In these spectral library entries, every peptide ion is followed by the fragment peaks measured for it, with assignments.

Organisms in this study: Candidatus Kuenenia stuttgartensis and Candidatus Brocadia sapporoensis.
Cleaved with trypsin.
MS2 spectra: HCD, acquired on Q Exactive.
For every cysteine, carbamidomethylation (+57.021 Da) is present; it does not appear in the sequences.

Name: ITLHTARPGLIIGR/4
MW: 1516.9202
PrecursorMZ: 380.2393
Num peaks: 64
110.0721 100 imm(H)
112.0880 6 imm(R-NH3)
115.0871 6
120.0814 27
129.1029 34
130.0658 9
130.0869 14
132.0814 17
134.9938 12
136.0763 8
142.1232 7
143.1184 9
147.1134 19
158.0928 9 y1-NH3
159.0923 39
166.0620 5
169.1341 5
170.0607 71
173.0931 5 int(TA)
175.0254 6
175.1197 29 y1
186.1246 7
187.1449 66 a2
193.0360 17
197.1293 5 b2-H2O
200.1436 6
209.0317 8
211.1198 5 int(HT-CO)
213.1597 4
214.1193 13
215.1154 7 y2-NH3
215.1402 8 b2
232.1414 16 y2
234.1249 4
239.1153 6 int(HT)
246.1823 8
251.0474 5
251.1516 10 int(LH)
255.1500 15
272.1767 14
283.1452 5
327.2035 15
329.1939 5 int(TAR)
343.1990 4
345.2259 21 y3
352.1989 7 int(TLH)
360.2263 12
371.2202 17
391.5732 36
397.5770 25 y11^3
398.2397 7
429.2695 4
458.3120 9 y4
459.2944 23
476.8081 18 y9^2
505.3186 8
518.3251 6 y10-H2O^2
527.3321 73 y10^2
532.3247 19
572.3793 28
578.3425 4
586.8566 16 y11-H2O^2
595.8621 46 y11^2
725.4695 19 y7
Probability correct: 99%

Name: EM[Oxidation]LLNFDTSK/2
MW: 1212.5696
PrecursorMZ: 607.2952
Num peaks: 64
84.0453 8 imm(E-H2O)
84.0817 25 imm(K-NH3)
86.0974 100 imm(L/I)
101.0718 8
102.0559 9 a1
110.0719 12
120.0814 22 imm(F)
129.1029 42 y1-H2O
130.0869 17 y1-NH3
136.0762 17
143.1184 4
144.0813 10
147.1133 25 y1
167.0821 15
171.1134 5
171.1498 23
175.1196 18
185.0928 6
186.1242 11
195.0771 21
196.0612 19
199.1448 7
199.1810 7
204.1351 48
213.0876 10 b2-CH4SO
217.1344 31
225.0435 6
228.1353 5
234.1457 9 y2
239.0960 8
245.1294 12
259.0756 47 b2-H2O
262.1195 5
277.0863 12 b2
280.1665 6
317.2196 17
321.1319 5
335.1938 15 y3
344.1649 10
372.1599 15 b3-H2O
373.1933 6
384.1880 5
386.2192 5
400.2169 5
401.2158 15
450.2209 10 y4
502.2323 6
508.2666 7
514.3002 10
597.2892 9 y5
629.3206 8
643.3452 11
711.3333 17 y6
754.3797 6
771.4033 24
799.4275 28
824.4158 11 y7
870.5006 25
898.4954 21
918.4711 13
937.5004 9 y8
983.5854 16
1011.5807 7
1015.5243 15
Probability correct: 99%

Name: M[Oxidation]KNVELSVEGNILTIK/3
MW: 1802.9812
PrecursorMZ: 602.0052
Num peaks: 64
127.0872 16
129.1030 100 y1-H2O
130.0869 24 y1-NH3
134.9933 9
136.0762 73
141.1022 11
143.1181 12
144.0810 12
147.1134 37 y1
155.0817 12
157.1341 26
159.0919 19
159.1134 34
169.0762 9
169.1339 12
171.1130 11
173.1289 12
175.1199 46
183.1142 15
183.1497 9
185.1294 14
185.1656 20
187.1086 13
187.1448 19
197.0719 68
197.1289 18
199.1084 9
199.1816 15
200.1400 10
201.1243 41
213.0877 11
215.1399 33
216.0988 10
228.1353 9
229.1182 27
243.1342 20
244.0934 10
249.1613 9
260.1984 13 y2
272.1743 17
283.1062 10
285.1581 9
301.1166 10
343.1632 10
361.2473 19 y3
368.1951 9
396.1897 9
474.3311 17 y4
490.2816 20
557.3007 10
588.3123 10
618.2928 16 b5
670.2902 9
671.3569 10
731.3721 9 b6
751.3799 15
758.4803 31 y7
800.3994 12 b7-H2O
807.4839 14
818.4165 11 b7
851.4658 24
879.4744 9
887.5286 26 y8
978.5452 12
Probability correct: 99%

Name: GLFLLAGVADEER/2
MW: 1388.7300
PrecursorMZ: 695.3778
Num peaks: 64
101.0720 7
102.0559 10 imm(E)
104.0538 8
110.0721 24
120.0816 100 imm(F)
127.0873 36
129.1030 47
130.0660 9
130.0870 10
133.0615 35
136.0764 30
143.1186 13 a2
147.1135 19
157.0977 9
159.0928 14
159.1128 7
167.0822 9
171.1135 12 b2
173.1293 14
175.0906 33
175.1199 32 y1
185.0928 15
185.1297 7
185.1653 9
187.1450 29
197.1296 7
199.1810 10
200.1420 7
201.1243 14
203.0858 31
204.1351 17
215.1400 38
217.1374 8
226.0834 7
227.0676 8
227.1762 7
228.1350 9 int(AGV)
229.1186 7
233.1658 14
243.1333 12
244.0939 13
255.1497 8
261.1600 12
272.1752 22
273.1566 10
300.1739 12 b3-H2O
304.1629 11 y2
316.1718 7
318.1825 32 b3
319.1603 16
358.1636 15
420.2108 21
429.2014 8
431.2672 7 b4
433.2057 13 y3
456.2127 10
533.2941 16
619.2670 8 y5
717.4274 10
775.3614 30 y7
846.3989 37 y8
864.3898 7
945.5238 8
959.4847 22 y9
Probability correct: 99%